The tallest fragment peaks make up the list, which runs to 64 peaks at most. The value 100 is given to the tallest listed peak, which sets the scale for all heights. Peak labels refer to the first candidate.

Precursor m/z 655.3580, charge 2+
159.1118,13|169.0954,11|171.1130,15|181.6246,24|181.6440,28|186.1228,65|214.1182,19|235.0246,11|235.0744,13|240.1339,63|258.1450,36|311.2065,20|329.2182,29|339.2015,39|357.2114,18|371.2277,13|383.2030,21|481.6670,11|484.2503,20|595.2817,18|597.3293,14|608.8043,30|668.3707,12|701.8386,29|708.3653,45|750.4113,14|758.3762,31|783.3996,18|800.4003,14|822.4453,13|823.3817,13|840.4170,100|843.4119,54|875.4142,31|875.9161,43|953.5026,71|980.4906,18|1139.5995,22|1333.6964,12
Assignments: y3 (383.2030), y4 (484.2503), y5 (597.3293), y6 (668.3707), y7 (783.3996), y8 (840.4170), y9 (953.5026), y11 (1139.5995), b2 (171.1130), b3 (258.1450), b4 (357.2114), y8-NH3 (823.3817), b3-H2O (240.1339), b4-H2O (339.2015), a4 (329.2182), ASVI internal (371.2277)
Candidate peptides:
  VASVIGDAITHIN (0.99)
Monoisotopic mass: 1308.7038 Da
Cleavages seen: 9 of 12
Protein match: Trehalose synthase complex regulatory subunit TSL1 (TSL1, P38427)
Position in protein: 942-954
Specificity: one end was not made by the enzyme
Residues whose order the peaks leave open: V1-A2, H11-N13

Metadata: The specimen is from Saccharomyces cerevisiae. Sample details: strain: BY4741; material: isolated vacuoles; genotype: wild type; time: stationary phase. For digestion, trypsin was used. Recorded with HCD fragmentation (instrument: Orbitrap Eclipse).